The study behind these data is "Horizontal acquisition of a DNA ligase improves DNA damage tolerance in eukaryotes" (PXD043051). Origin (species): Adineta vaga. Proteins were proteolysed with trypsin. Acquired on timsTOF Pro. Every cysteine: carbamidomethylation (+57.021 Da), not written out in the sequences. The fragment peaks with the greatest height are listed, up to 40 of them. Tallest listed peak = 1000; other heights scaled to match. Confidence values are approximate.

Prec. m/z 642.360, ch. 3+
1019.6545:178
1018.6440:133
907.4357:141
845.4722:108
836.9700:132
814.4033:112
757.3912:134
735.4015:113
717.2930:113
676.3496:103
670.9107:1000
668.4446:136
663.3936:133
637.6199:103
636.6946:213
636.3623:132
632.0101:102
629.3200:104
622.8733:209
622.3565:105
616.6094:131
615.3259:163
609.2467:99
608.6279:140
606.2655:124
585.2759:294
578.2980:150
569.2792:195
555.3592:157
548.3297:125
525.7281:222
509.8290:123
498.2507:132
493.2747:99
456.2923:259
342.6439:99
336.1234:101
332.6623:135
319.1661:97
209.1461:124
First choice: HVFNSPPQGLT[-18.0106]PLVPALR (less likely)
Fragment matches: 670.9107 is y13++, 585.2759 is b5+, 456.2923 is y4+, 636.6946 is p-NH3+++, 555.3592 is y5+, 907.4357 is b8+, 668.4446 is y6+, 332.6623 is b6-H2O++, 1018.6440 is y10+, 636.3623 is p-H2O+++, 498.2507 is b4+, 509.8290 is y10++, 735.4015 is b14++, 629.3200 is b12++, 493.2747 is internal PPQGL